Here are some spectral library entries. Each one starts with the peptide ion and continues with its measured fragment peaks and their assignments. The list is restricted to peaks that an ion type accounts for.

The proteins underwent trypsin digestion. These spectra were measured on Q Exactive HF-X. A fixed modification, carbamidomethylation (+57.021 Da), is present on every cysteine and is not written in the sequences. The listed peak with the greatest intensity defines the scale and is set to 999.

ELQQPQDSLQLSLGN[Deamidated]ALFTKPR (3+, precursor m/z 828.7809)
101.07(770) Imm-Q
102.06(165) a1
120.08(529) Imm-F
171.11(98) int(LG)
173.13(247) int(SL-CO)
175.12(207) y1
201.12(181) int(SL)
215.14(374) a2
225.12(325) b2-H2O
226.12(212) int(QP)
242.15(167) int(LQ)
243.13(128) b2
257.12(297) int(QQ)
272.17(290) y2
341.14(282) int(PQD)
353.18(635) b3-H2O
370.21(99) int(LQQ)
371.19(229) b3
428.18(134) int(PQDS)
501.31(142) y4
541.26(93) int(PQDSL)
648.38(259) y5
669.32(212) int(PQDSLQ)
761.46(143) y6
823.47(101) y15^2
832.50(369) y7
947.54(179) y8
984.53(104) y18-H2O^2
993.54(999) y18^2
1004.56(499) y9
1048.57(180) y19-H2O^2
1117.64(222) y10
1204.68(479) y11
1317.76(310) y12
1445.82(140) y13
Chance of being right: 90%

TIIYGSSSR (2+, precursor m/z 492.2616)
112.09(14) Imm-R-NH3
136.08(116) Imm-Y
158.09(17) y1-NH3
175.07(21) int(SS)
175.12(72) y1
187.14(999) a2
215.14(466) b2
245.13(38) y2-NH3
249.16(91) int(IY-CO)
262.15(13) y2
277.15(27) int(IY)
328.22(42) b3
332.16(13) y3-NH3
349.18(13) y3
436.21(30) y4
475.23(23) y5-H2O
476.21(21) y5-NH3
638.29(24) y6-H2O
639.27(31) y6-NH3
656.30(602) y6
751.37(21) y7-H2O
752.36(20) y7-NH3
769.38(711) y7
Chance of being right: 99%

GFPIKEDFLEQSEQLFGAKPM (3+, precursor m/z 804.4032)
101.07(164) Imm-Q
102.06(89) Imm-E
120.08(491) Imm-F
129.07(57) int(GA)
177.10(388) a2
183.15(119) int(PI-CO)
200.14(135) int(AK)
205.10(122) b2
211.14(70) int(PI)
217.08(73) int(SE)
226.15(59) int(KP)
240.10(97) int(EQ-H2O)
247.11(999) y2
257.16(96) int(GAK)
258.11(84) int(EQ)
276.13(52) int(FGA)
302.15(79) b3
318.18(61) int(LFG)
327.13(76) int(EQS-H2O)
339.24(74) int(PIK)
345.14(125) int(EQS)
375.21(249) y3
389.22(78) int(QLF)
404.23(118) int(FGAK)
429.21(51) y4-NH3
503.26(182) y5
583.31(79) int(PIKED)
650.33(256) y6
730.38(101) int(PIKEDF)
763.42(93) y7
787.40(86) b7
891.48(50) y8
934.47(90) b8
1020.52(53) y9
1047.55(85) b9
1107.55(104) y10
1176.59(91) b10
Chance of being right: 99%